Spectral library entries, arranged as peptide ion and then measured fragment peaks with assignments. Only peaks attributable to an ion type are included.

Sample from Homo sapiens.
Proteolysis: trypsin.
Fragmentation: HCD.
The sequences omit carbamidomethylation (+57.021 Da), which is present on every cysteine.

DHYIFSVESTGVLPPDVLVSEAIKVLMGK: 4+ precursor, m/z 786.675
120.081	20	immonium F
129.102	65	y1-H2O
183.149	27	int(LP-CO)
204.135	66	y2
211.145	25	int(LP)
225.099	20	a2
253.094	106	b2
310.140	72	int(PPD)
312.155	37	int(PDV)
335.174	75	y3
409.209	73	int(PPDV)
416.157	221	b3
422.699	21	b7-H2O 2+
425.241	22	int(PDVL)
448.263	34	y4
496.233	37	b8 2+
511.227	26	b4-H2O
522.292	88	int(PPDVL)
529.242	154	b4
529.311	19	y10-H2O 2+
533.650	18	y15 3+
538.305	23	y10 2+
547.325	34	y5
565.995	158	y16 3+
609.773	25	b11-H2O 2+
621.364	70	int(PPDVLV)
675.419	23	y6
676.312	104	b5
745.325	138	b6-H2O
763.340	85	b6
799.962	87	y15 2+
839.484	31	y16-H2O 2+
844.403	180	b7-H2O
848.490	999	y16 2+
859.549	23	y8
862.410	77	b7
905.029	62	y17 2+
991.458	131	b8
1060.473	56	b9-H2O
1075.613	72	y10
1078.504	19	b9
1174.687	85	y11
1218.550	85	b11-H2O
1236.551	84	b11
1287.757	63	y12
1335.628	54	b12
1598.930	28	y15
Match confidence: very strong

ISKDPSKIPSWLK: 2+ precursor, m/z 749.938
129.103	999	y1-H2O
130.087	153	y1-NH3
147.113	239	y1
159.093	105	immonium W
173.129	94	a2
185.093	36	int(PS)
198.124	62	int(SK-H2O)
201.124	76	b2
216.135	365	int(SK)
242.187	55	y2-H2O
244.129	130	int(KD)
260.198	209	y2
313.152	65	int(SKD-H2O)
313.189	100	int(PSK)
329.220	135	b3
331.162	169	int(SKD)
353.164	60	int(PSW-H2O)
371.174	82	int(PSW)
444.247	781	b4
484.257	71	int(IPSW)
528.320	115	y9 2+
533.306	30	y4
541.304	32	b5
576.829	32	y10-H2O 2+
585.833	82	y10 2+
620.341	31	b11 2+
620.842	37	b11 2+ 13C
630.362	791	y5
649.881	230	y11 2+
676.887	74	b12 2+
677.390	78	b12 2+ 13C
693.396	271	y12 2+
693.896	284	y12 2+ 13C
740.935	99	parent-H2O 2+
741.435	169	parent-NH3 2+
743.442	130	y6
756.431	99	b7
851.508	122	b8-H2O
869.513	248	b8
871.532	31	y7
958.573	64	y8
1037.619	37	y9-H2O
1053.593	29	b10
1055.628	902	y9
1170.661	240	y10
1239.682	108	b11
1352.761	61	b12
Match confidence: very strong

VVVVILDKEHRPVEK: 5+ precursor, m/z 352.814
110.072	643	immonium H
129.103	710	y1-H2O
130.087	263	y1-NH3
147.113	331	y1
171.150	778	a2
199.144	999	b2
298.213	674	b3
369.286	86	a4
379.873	154	y9 3+
383.223	183	y6 2+
397.281	106	b4
417.567	316	y10 3+
438.738	123	y7-H2O 2+
447.744	192	y7 2+
472.280	104	y4
511.791	357	y8 2+
560.797	88	y9-NH3 2+
569.305	461	y9 2+
625.847	319	y10 2+
628.379	78	y5
682.389	140	y11 2+
765.436	191	y6
894.479	136	y7
Match confidence: very strong

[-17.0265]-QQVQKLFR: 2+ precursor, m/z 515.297
112.087	40	immonium R-NH3
120.081	266	immonium F
158.092	85	y1-NH3
175.119	774	y1
212.103	165	a2
228.135	236	int(QV)
233.164	45	int(LF-CO)
240.098	824	b2
261.159	39	int(LF)
305.162	43	y2-NH3
311.172	276	a3
321.153	44	b3-H2O
322.187	711	y2
339.166	435	b3
435.271	814	y3
563.368	999	y4
674.397	304	y5-NH3
691.428	568	y5
708.405	73	b6
790.491	194	y6
Match confidence: very strong